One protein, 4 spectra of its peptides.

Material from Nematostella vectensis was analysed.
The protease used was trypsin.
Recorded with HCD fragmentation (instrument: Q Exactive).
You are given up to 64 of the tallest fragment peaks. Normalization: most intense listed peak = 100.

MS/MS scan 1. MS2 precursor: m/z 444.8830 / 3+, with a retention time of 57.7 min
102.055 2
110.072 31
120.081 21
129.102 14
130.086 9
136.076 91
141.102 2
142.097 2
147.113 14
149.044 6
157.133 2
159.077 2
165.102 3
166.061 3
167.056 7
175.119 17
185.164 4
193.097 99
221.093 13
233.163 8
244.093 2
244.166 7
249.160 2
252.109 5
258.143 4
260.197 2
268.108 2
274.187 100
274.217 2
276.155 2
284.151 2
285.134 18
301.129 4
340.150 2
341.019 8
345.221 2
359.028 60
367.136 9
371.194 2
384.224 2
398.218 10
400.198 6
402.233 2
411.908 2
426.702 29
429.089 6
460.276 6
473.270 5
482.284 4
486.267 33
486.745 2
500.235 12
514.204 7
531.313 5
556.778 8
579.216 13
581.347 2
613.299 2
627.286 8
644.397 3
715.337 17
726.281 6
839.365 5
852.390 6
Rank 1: GYLFHNDPDVR, 0.99
Peak annotations:
| m/z | ion |
|---|---|
| 175.119 | y(1) |
| 274.187 | y(2) |
| 486.267 | y(4) |
| 715.337 | y(6) |
| 852.390 | y(7) |
| 426.702 | y(7)^2 |
| 500.235 | y(8)^2 |
| 556.778 | y(9)^2 |
| 221.093 | b(2) |
| 193.097 | a(2) |
| 252.109 | internal-HN |
| 285.134 | internal-FH |
| 367.136 | internal-HND |
| 398.218 | internal-LFH |
| 514.204 | internal-FHND |
| 110.072 | Imm-H |
| 120.081 | Imm-F |
| 136.076 | Imm-Y |

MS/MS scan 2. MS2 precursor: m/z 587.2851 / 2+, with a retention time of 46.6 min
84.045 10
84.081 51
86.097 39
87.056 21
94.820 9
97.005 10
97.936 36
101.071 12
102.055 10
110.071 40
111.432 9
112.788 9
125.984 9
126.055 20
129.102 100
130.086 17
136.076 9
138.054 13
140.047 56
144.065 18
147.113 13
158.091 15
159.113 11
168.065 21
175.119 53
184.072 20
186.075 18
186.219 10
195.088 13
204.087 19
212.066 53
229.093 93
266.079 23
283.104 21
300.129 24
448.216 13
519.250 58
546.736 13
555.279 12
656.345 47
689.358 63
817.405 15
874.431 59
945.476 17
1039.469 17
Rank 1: NNAGQGLAGTDR, 0.99
Peak annotations:
| m/z | ion |
|---|---|
| 175.119 | y(1) |
| 448.216 | y(4) |
| 519.250 | y(5) |
| 689.358 | y(7) |
| 817.405 | y(8) |
| 874.431 | y(9) |
| 945.476 | y(10) |
| 229.093 | b(2) |
| 300.129 | b(3) |
| 158.091 | y(1)-NH3 |
| 212.066 | b(2)-NH3 |
| 283.104 | b(3)-NH3 |
| 87.056 | a(1) |
| 84.045 | Imm-Q-NH3 |
| 86.097 | Imm-L/I |
| 101.071 | Imm-Q |

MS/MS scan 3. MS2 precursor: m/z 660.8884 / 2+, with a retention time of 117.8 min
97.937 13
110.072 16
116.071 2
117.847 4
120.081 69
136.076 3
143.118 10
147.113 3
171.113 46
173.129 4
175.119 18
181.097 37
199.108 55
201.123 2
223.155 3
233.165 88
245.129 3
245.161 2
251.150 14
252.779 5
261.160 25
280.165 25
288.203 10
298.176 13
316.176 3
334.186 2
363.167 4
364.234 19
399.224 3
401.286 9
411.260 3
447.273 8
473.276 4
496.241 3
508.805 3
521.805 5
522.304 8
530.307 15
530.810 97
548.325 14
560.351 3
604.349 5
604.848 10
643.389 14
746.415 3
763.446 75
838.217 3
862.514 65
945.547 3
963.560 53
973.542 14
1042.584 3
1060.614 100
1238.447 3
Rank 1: IFPTVTNFILR, 0.99
Peak annotations:
| m/z | ion |
|---|---|
| 175.119 | y(1) |
| 288.203 | y(2) |
| 401.286 | y(3) |
| 763.446 | y(6) |
| 862.514 | y(7) |
| 963.560 | y(8) |
| 1060.614 | y(9) |
| 530.810 | y(9)^2 |
| 604.349 | y(10)^2 |
| 261.160 | b(2) |
| 746.415 | y(6)-NH3 |
| 945.547 | y(8)-H2O |
| 473.276 | y(8)-H2O^2 |
| 521.805 | y(9)-H2O^2 |
| 233.165 | a(2) |
| 171.113 | internal-PT-CO |
| 173.129 | internal-TV-CO |
| 181.097 | internal-PT-H2O |
| 199.108 | internal-PT |
| 201.123 | internal-TV |
| 245.129 | internal-FP |
| 280.165 | internal-PTV-H2O |
| 298.176 | internal-PTV |
| 363.167 | internal-TNF |
| 399.224 | internal-PTVT |
| 120.081 | Imm-F |

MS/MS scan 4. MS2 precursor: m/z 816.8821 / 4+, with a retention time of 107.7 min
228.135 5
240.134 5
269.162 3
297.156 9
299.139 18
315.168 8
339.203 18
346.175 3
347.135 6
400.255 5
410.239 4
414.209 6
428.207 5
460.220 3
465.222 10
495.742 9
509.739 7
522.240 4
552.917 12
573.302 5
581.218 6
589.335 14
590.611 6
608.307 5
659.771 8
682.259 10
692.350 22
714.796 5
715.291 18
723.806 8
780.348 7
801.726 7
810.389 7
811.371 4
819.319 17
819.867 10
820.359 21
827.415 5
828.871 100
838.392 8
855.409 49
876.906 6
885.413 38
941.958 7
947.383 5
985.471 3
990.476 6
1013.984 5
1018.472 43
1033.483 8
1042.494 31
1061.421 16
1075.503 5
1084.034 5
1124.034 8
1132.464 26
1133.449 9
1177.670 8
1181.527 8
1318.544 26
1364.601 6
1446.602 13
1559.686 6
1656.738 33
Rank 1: GGHNVGGLYYYGGSILPIQWANQHTC(cam)MDR, 0.99
Peak annotations:
| m/z | ion |
|---|---|
| 581.218 | y(4) |
| 682.259 | y(5) |
| 819.319 | y(6) |
| 947.383 | y(7) |
| 1061.421 | y(8) |
| 1132.464 | y(9) |
| 1318.544 | y(10) |
| 659.771 | y(10)^2 |
| 1446.602 | y(11) |
| 723.806 | y(11)^2 |
| 1559.686 | y(12) |
| 780.348 | y(12)^2 |
| 1656.738 | y(13) |
| 828.871 | y(13)^2 |
| 552.917 | y(13)^3 |
| 885.413 | y(14)^2 |
| 590.611 | y(14)^3 |
| 941.958 | y(15)^2 |
| 985.471 | y(16)^2 |
| 1013.984 | y(17)^2 |
| 1042.494 | y(18)^2 |
| 1124.034 | y(19)^2 |
| 465.222 | b(5) |
| 522.240 | b(6) |
| 692.350 | b(8) |
| 855.409 | b(9) |
| 428.207 | b(9)^2 |
| 1018.472 | b(10) |
| 509.739 | b(10)^2 |
| 1181.527 | b(11) |
| 714.796 | y(11)-H2O^2 |
| 715.291 | y(11)-NH3^2 |
| 819.867 | y(13)-H2O^2 |
| 820.359 | y(13)-NH3^2 |
| 876.906 | y(14)-NH3^2 |
| 1033.483 | y(18)-H2O^2 |
| 838.392 | b(9)-NH3 |
| 1364.601 | b(14)-H2O |
| 827.415 | a(9) |
| 990.476 | a(10) |
| 228.135 | internal-GGL |
| 315.168 | internal-GGSI |
| 339.203 | internal-PIQ |

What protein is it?
Protein DD3-3 (NEMVEDRAFT_v1g239646, A7RNS1).

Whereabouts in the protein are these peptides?
GGHNVGGLYYYGGSILPIQWANQHTCMDR (53-81), GYLFHNDPDVR (348-358), IFPTVTNFILR (359-369), NNAGQGLAGTDR (452-463).

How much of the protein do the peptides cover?
Residue count: 63 covered of 707 total (9%).